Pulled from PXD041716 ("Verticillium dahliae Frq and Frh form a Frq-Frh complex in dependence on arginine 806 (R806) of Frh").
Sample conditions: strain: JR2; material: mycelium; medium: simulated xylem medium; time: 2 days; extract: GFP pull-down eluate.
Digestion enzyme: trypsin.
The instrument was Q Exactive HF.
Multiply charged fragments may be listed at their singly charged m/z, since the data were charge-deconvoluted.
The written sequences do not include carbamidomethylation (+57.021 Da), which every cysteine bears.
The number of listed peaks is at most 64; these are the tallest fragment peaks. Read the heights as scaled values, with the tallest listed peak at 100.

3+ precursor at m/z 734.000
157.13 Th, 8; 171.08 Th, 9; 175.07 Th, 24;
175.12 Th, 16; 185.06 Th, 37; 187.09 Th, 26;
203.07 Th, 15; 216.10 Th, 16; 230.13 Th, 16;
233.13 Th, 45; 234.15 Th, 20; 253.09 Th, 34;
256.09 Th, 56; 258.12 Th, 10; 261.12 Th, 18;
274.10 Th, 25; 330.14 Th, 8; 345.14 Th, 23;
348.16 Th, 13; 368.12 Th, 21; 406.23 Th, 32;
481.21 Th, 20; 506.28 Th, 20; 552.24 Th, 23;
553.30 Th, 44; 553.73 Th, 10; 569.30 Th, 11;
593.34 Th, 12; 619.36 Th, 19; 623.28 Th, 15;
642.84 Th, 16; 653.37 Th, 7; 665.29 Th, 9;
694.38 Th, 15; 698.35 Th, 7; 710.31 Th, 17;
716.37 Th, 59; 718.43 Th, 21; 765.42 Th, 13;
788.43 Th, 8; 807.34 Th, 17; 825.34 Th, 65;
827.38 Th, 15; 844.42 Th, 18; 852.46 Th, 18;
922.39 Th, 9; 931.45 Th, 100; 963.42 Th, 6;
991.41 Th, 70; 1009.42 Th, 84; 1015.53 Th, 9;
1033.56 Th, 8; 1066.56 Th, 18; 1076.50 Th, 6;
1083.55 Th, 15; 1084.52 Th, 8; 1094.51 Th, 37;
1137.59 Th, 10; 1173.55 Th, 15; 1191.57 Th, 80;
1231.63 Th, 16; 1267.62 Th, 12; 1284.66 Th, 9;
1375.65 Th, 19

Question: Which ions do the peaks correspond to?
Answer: 234.15 [y2 +SK] | 406.23 [y4 +TA] | 553.30 [y5 +F] | 716.37 [y6 +Y] | 844.42 [y7 +Q] | 931.45 [y8 +S] | 1094.51 [y9 +Y] | 1191.57 [y10 +P] | 1375.65 [y12 +PS] | 203.07 [b2 +DS] | 274.10 [b3 +A] | 345.14 [b4 +A] | 710.31 [b7 +LDH] | 825.34 [b8 +D] | 922.39 [b9 +P] | 1009.42 [b10 +S] | 553.73 [b11^2+ +P] | 698.35 [y6-H2O] | 827.38 [y7-NH3] | 1076.50 [y9-H2O] | 1173.55 [y10-H2O] | 185.06 [b2-H2O] | 256.09 [b3-H2O] | 991.41 [b10-H2O] | 175.07 [a2] | 216.10 [internal SQ] | 233.13 [internal PY-CO] | 253.09 [internal DH] | 261.12 [internal PY] | 330.14 [internal SPY-H2O] | 348.16 [internal SPY] | 368.12 [internal DHD] | 481.21 [internal LDHD]

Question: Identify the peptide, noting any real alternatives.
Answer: {"DSAALDHDPSPYSQYFTASK": "99%"}